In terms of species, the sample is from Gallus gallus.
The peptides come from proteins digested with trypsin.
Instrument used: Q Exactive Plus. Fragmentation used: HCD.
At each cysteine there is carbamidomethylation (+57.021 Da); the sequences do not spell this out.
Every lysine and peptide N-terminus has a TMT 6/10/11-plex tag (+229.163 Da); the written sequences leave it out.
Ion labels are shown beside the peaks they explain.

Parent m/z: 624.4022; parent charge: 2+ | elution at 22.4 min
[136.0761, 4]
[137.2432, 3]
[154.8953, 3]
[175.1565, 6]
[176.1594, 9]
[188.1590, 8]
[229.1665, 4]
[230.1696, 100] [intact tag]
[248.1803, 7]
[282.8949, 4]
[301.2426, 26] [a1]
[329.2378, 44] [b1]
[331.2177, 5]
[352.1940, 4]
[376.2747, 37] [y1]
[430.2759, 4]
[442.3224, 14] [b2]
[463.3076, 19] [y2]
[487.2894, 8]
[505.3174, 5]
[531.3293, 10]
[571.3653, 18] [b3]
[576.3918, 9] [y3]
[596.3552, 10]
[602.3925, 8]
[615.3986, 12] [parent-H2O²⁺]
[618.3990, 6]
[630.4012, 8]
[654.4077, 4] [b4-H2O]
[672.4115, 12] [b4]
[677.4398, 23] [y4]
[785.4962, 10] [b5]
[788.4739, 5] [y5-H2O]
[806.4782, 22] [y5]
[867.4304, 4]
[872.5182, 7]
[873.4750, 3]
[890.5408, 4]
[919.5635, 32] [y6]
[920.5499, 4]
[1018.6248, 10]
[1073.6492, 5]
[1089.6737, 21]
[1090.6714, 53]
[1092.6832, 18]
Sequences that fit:
* VLETLSK: 70%
* VIETLSK: 30%
The sequence fits with Ile and with Leu.
Neutral mass: 1246.790 Da